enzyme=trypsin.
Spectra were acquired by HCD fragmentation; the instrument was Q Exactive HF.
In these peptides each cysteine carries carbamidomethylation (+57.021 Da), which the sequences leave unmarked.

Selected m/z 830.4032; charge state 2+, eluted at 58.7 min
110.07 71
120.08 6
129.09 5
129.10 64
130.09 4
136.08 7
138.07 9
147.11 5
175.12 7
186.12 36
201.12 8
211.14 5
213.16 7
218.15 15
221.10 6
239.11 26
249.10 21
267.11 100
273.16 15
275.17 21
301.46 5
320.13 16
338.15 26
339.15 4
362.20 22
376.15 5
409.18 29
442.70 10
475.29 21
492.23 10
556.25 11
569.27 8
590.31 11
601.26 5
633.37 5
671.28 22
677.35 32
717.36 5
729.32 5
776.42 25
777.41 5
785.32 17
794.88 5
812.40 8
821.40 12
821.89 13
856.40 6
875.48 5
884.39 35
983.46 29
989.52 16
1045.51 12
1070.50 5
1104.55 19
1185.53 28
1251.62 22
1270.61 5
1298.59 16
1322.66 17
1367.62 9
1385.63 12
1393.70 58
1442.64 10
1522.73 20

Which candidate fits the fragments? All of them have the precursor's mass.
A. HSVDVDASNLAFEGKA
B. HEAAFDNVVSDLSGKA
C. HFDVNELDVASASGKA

The peptide is HEAAFDNVVSDLSGKA (B). How many b and y ions match? 5 for A, 29 for B and 7 for C.

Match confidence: 99%
Fragment annotation: 110.07 = H immonium, 120.08 = F immonium, 186.12 = internal GK, 201.12 = y2-NH3, 218.15 = y2, 239.11 = a2, 249.10 = b2-H2O, 267.11 = b2, 273.16 = internal SGK, 275.17 = y3, 320.13 = b3-H2O, 338.15 = b3, 362.20 = y4, 409.18 = b4, 442.70 = b8 2+, 475.29 = y5, 492.23 = b9 2+, 556.25 = b5, 590.31 = y6, 671.28 = b6, 677.35 = y7, 776.42 = y8, 785.32 = b7, 821.40 = p-H2O 2+, 821.89 = p-NH3 2+, 856.40 = a8, 875.48 = y9, 884.39 = b8, 983.46 = b9, 989.52 = y10, 1070.50 = b10, 1104.55 = y11, 1185.53 = b11, 1251.62 = y12, 1270.61 = a12, 1298.59 = b12, 1322.66 = y13, 1367.62 = b13-H2O, 1385.63 = b13, 1393.70 = y14, 1442.64 = b14, 1522.73 = y15